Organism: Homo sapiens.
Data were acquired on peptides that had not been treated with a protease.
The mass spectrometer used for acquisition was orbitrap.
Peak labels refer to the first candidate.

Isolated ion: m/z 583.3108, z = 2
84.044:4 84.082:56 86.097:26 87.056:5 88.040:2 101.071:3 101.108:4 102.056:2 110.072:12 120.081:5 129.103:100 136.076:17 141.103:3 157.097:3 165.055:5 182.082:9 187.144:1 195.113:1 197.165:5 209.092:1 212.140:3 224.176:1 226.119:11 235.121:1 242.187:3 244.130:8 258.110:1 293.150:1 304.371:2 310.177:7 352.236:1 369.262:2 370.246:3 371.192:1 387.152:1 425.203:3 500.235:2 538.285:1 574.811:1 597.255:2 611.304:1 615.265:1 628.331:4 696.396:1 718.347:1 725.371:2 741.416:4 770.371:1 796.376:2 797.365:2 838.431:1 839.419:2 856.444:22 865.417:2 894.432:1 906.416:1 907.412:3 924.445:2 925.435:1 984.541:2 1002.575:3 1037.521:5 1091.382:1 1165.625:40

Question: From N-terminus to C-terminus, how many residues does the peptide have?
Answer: Residues: 9.

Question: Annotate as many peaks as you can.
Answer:
182.082	y1 +Y
310.177	y2 +K
425.203	y3 +D
538.285	y4 +L
796.376	y6 +EE
924.445	y7 +Q
1037.521	y8 +L
242.187	b2 +KL
370.246	b3 +Q
628.331	b5 +EE
741.416	b6 +L
856.444	b7 +D
984.541	b8 +K
293.150	y2-NH3
906.416	y7-H2O
907.412	y7-NH3
224.176	b2-H2O
352.236	b3-H2O
611.304	b5-NH3
838.431	b7-H2O
839.419	b7-NH3
101.108	a1
371.192	internal-LQE
387.152	internal-QEE
500.235	internal-LQEE
84.044	Imm-E-H2O
84.082	Imm-K-NH3
86.097	Imm-L/I
88.040	Imm-D
101.071	Imm-Q
102.056	Imm-E
136.076	Imm-Y

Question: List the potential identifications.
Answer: KLQEELDKY (confidence 99%)